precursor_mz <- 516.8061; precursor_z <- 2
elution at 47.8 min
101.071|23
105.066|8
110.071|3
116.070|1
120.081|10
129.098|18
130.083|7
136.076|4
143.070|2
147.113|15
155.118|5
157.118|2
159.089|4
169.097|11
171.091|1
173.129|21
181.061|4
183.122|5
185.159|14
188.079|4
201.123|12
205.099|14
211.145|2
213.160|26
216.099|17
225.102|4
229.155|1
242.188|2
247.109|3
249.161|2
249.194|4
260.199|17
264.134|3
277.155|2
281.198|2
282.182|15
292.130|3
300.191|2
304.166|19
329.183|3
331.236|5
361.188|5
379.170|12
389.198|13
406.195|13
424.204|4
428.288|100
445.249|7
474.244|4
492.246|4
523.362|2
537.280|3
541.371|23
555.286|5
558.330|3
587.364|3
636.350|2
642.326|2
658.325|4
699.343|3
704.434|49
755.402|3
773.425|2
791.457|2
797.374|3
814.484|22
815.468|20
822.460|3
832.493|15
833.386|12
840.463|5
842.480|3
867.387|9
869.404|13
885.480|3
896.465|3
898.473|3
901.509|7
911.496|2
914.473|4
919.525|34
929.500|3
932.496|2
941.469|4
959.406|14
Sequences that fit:
* LSQYLPALK (confidence 0.99)
PTMs: none
Chemical formula: C49H81N11O13
Precursor error: -3.8 ppm
Explained intensity: 54%
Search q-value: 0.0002
Peptide ends: one end was not made by the enzyme
Residues the ladder does not order: none
Matched peaks: 147.113 is y1 | 260.199 is y2 | 331.236 is y3 | 428.288 is y4 | 541.371 is y5 | 704.434 is y6 | 832.493 is y7 | 919.525 is y8 | 201.123 is b2 | 329.183 is b3 | 492.246 is b4 | 773.425 is b7 | 242.188 is y2-H2O | 815.468 is y7-NH3 | 901.509 is y8-H2O | 173.129 is a2 | 169.097 is internal PA | 211.145 is internal LP | 216.099 is internal SQ | 249.161 is internal YL-CO | 264.134 is internal QY-CO | 277.155 is internal YL | 282.182 is internal LPA | 292.130 is internal QY | 445.249 is internal YLPA | 101.071 is imm. Q | 136.076 is imm. Y

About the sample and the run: enzyme=trypsin.